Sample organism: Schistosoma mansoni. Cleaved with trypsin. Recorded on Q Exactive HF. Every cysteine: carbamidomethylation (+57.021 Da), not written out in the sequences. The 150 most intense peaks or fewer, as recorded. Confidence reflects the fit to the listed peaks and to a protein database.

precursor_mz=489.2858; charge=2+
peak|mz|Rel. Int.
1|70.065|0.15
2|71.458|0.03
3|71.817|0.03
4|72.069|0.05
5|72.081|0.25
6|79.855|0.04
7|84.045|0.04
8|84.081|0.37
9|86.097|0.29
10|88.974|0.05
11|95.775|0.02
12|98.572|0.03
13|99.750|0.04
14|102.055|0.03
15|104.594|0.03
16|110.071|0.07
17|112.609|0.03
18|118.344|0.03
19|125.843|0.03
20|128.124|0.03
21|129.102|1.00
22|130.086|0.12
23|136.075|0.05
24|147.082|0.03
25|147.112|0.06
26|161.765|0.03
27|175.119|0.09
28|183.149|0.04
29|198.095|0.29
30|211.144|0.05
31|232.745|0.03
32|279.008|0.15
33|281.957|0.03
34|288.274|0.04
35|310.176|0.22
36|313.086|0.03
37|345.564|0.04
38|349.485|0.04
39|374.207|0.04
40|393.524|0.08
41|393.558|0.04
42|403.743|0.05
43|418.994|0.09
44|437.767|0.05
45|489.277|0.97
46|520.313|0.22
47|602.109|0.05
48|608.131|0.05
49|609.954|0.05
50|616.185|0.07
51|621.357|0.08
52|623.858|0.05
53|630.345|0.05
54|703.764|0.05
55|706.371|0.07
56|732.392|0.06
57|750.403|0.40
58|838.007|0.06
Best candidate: VKETPIYK (confidence 99%)
Modifications: none | Formula: C46H76N10O13 | Error: -2.3 ppm | Explained intensity: 52% | Bond coverage: 5 of 7 | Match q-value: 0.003 | From protein: Ig-like domain-containing protein (A0A5K4FAN4) | Location: 473-480 | Protein's organism: Schistosoma mansoni
Peak labels: 70.07 -> imm. P | 72.08 -> imm. V | 84.05 -> imm. E-H2O | 84.08 -> imm. K-NH3 | 86.10 -> imm. L/I | 102.06 -> imm. E | 129.10 -> y1-H2O | 130.09 -> y1-NH3 | 136.08 -> imm. Y | 147.11 -> y1 | 211.14 -> b2-NH3 | 310.18 -> y2 | 374.21 -> int(PIY) | 520.31 -> y4 | 621.36 -> y5 | 732.39 -> y6-H2O | 750.40 -> y6